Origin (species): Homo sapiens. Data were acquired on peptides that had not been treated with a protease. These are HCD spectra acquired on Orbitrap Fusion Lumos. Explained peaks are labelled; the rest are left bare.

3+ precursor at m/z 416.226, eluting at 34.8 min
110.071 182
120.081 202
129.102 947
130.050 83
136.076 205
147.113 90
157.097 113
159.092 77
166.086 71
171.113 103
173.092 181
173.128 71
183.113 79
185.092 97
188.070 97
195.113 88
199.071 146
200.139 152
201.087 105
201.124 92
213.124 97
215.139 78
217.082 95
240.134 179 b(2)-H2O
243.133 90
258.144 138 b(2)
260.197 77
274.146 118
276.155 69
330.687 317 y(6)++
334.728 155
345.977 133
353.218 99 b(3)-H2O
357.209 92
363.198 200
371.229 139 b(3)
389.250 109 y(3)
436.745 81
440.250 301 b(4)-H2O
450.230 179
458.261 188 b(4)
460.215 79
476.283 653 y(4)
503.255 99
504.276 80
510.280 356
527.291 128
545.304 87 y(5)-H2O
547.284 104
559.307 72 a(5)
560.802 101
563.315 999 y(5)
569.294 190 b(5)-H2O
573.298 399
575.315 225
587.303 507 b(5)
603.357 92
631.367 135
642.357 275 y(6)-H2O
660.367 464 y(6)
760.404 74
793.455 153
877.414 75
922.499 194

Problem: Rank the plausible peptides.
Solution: KELSEPSSTRI
Confidence: 99%
Other contenders: none

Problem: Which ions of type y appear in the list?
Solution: y3, y4, y5 and y6.

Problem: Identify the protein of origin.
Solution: Carbamoyl-phosphate synthase [ammonia], mitochondrial (CPS1, P31327), residues 841 to 851.

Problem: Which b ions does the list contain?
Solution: b2, b3, b4 and b5.